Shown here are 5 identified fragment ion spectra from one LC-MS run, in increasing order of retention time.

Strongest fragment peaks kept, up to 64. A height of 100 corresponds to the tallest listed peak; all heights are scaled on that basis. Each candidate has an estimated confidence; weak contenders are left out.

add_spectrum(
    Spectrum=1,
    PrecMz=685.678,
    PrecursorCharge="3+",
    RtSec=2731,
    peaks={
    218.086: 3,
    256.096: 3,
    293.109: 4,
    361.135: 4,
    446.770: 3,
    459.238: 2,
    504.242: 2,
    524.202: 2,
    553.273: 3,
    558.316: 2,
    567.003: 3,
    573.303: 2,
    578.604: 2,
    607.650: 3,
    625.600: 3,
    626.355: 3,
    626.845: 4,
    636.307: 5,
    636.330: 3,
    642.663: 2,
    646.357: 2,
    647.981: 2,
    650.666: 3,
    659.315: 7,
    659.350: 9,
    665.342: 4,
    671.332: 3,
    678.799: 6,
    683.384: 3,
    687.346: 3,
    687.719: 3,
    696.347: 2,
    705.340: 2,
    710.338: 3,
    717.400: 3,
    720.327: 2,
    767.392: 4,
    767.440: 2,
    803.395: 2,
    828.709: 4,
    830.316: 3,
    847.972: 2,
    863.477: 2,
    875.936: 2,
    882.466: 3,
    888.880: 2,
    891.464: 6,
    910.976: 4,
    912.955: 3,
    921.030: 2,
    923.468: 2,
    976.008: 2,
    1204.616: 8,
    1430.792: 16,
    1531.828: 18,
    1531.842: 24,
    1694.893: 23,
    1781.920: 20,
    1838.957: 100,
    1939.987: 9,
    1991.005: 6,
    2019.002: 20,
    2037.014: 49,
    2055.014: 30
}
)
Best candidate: DTGSYTLLVTKDDLQTER
Probability correct: 99%
Identified fragments:
  1838.957 y16
  2055.014 precursor
  1694.893 y14
  1781.920 y15
  1531.828 y13
  1430.792 y12
  659.350 y11^2+
  1939.987 y17
  1204.616 y10
  891.464 y15^2+
  361.135 b4
  910.976 y16-18^2+
  256.096 b3-18
  553.273 y9^2+
  882.466 y15-18^2+
  524.202 b5
  720.327 b7-18
  705.340 b13^2+
  646.357 y5
  696.347 b13-18^2+

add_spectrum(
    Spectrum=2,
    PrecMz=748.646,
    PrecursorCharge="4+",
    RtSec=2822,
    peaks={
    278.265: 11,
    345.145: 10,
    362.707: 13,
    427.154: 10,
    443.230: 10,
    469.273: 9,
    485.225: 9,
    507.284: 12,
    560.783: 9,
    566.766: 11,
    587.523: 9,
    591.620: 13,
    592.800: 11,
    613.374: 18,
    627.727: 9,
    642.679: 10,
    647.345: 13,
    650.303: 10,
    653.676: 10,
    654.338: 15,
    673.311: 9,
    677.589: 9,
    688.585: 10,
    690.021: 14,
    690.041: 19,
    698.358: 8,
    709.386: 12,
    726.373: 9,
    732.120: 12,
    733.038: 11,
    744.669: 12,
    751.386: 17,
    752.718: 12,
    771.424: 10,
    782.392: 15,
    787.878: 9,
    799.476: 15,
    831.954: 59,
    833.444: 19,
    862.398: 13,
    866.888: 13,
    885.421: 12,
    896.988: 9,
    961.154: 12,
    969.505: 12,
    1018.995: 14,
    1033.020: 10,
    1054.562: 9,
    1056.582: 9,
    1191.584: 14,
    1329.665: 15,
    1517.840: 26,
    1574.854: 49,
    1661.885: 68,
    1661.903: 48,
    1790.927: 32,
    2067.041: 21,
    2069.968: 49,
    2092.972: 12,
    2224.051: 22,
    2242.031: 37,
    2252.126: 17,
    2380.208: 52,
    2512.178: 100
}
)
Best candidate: LATLNVQGQEFESGGSVIHPLNLHM[Oxidation]KR
Probability correct: 90%
Identified fragments:
  1661.885 y15
  2380.208 y21
  1574.854 y14
  1790.927 y16
  1517.840 y13
  2067.041 y18
  2252.126 y20
  751.386 y20^3+
  969.505 y17^2+
  1033.020 b20^2+
  1054.562 b10

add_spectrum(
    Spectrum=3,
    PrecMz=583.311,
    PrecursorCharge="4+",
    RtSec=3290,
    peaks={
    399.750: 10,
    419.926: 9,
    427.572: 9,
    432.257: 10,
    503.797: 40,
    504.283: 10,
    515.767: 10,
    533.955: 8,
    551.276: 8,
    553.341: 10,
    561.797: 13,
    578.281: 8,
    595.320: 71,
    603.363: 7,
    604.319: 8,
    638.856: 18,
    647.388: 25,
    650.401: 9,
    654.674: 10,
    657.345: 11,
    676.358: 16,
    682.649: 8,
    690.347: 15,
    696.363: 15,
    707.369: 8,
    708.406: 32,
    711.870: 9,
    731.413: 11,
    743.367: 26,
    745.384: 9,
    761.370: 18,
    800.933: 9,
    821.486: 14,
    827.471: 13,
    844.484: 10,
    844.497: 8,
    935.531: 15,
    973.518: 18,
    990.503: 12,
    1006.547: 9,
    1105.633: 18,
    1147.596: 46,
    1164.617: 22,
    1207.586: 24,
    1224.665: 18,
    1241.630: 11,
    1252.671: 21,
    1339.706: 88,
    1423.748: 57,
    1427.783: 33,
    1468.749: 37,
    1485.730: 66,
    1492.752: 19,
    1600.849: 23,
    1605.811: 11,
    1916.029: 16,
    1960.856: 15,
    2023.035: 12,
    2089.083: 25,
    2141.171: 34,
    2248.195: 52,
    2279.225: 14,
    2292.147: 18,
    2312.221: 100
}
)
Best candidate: QIKPYTLM[Oxidation]SM[Oxidation]VANLLYEKR
Probability correct: 99%
Identified fragments:
  1339.706 y11
  595.320 y4
  1468.749 y12-18
  708.406 y5
  2089.083 y17
  1207.586 b10-18
  1252.671 y10
  1105.633 y9
  973.518 b8-18
  935.531 y7
  821.486 y6
  827.471 b7-17
  731.413 b6
  1605.811 b14-17
  432.257 y3
  504.283 internal-NLLY
  844.497 b7
  533.955 y13^3+

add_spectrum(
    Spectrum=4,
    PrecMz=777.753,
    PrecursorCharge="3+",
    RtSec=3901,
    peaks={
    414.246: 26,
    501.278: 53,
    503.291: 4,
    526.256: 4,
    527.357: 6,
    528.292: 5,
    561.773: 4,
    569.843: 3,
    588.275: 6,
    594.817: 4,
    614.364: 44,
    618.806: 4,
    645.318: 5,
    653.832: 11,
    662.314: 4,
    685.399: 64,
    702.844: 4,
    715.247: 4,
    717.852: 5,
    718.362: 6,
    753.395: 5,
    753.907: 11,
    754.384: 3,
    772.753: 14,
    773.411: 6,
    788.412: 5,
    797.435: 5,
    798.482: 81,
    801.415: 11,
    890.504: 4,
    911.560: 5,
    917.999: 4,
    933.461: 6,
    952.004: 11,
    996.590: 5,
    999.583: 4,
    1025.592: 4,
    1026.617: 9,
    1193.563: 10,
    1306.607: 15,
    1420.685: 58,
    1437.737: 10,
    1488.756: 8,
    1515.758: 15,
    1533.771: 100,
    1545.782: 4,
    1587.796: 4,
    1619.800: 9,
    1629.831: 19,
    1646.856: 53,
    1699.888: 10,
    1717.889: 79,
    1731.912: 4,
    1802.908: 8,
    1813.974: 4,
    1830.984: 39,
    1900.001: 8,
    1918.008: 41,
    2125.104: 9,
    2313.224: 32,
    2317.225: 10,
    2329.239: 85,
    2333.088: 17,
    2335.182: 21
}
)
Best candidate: VKGFGGAM[Oxidation]TDAAALNILALSPAAR
Probability correct: 90%
Identified fragments:
  1533.771 b16
  798.482 y8
  1717.889 b18
  685.399 y7
  1420.685 b15
  1646.856 b17
  501.278 y5
  614.364 y6
  1918.008 b20
  1830.984 b19
  414.246 y4
  1629.831 b17-17
  1515.758 b16-18
  653.832 b14^2+
  1193.563 b13
  1699.888 b18-18
  1900.001 y20
  588.275 b13-18^2+
  911.560 y9
  645.318 b14-17^2+
  528.292 b6-18
  1813.974 b19-17
  561.773 b12^2+
  526.256 b11^2+
  569.843 y11^2+

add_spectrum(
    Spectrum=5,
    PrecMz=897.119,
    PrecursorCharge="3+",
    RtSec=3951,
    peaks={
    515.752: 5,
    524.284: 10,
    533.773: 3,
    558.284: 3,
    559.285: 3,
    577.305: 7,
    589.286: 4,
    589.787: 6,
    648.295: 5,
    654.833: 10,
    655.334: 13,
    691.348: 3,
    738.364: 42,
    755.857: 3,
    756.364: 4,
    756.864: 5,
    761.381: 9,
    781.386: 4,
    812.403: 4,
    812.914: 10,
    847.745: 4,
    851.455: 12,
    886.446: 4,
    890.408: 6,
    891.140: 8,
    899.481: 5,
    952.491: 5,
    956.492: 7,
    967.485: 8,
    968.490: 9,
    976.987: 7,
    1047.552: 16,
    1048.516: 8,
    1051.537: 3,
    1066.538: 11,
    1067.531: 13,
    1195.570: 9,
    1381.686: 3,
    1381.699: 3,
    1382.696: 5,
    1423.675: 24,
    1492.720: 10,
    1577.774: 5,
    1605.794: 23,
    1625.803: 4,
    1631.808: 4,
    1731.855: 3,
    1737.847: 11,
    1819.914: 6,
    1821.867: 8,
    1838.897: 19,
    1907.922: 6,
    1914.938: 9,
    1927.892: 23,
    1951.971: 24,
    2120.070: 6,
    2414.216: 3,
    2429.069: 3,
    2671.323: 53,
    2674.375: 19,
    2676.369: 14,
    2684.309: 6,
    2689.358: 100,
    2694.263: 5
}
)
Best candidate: SRDVM[Oxidation]LQTTFLDSINTLPTTYEK
Probability correct: 90%
Identified fragments:
  738.364 y6
  1423.675 b12
  1951.971 b17
  1605.794 b14-18
  1838.897 b16
  655.334 b11^2+ isotope
  851.455 y7
  1066.538 y9
  1737.847 b15
  654.833 b11^2+
  812.914 y14-17^2+
  1492.720 b13-18
  1195.570 b10
  1821.867 b16-17
  967.485 b17-18^2+
  1048.516 b9
  589.787 b10-17^2+
  952.491 y8
  756.864 b13^2+ 2nd isotope
  1382.696 y12 isotope
  515.752 b9-18^2+
  756.364 b13^2+ isotope
  589.286 b10-18^2+
  812.403 b14^2+
  755.857 b13^2+
  1381.686 y12
  2414.216 b21
  691.348 y12^2+
  533.773 y9^2+

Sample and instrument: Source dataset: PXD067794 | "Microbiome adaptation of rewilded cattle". Sample species: Bos taurus. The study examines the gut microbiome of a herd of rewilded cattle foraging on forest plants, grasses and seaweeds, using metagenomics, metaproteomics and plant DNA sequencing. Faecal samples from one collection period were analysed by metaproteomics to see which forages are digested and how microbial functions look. Sample details: material: feces; setting: rewilded free-ranging herd, forest and coastal foraging; extract: microbial cell protein, in-gel tryptic digest. enzyme=trypsin. Data acquired on timsTOF Pro.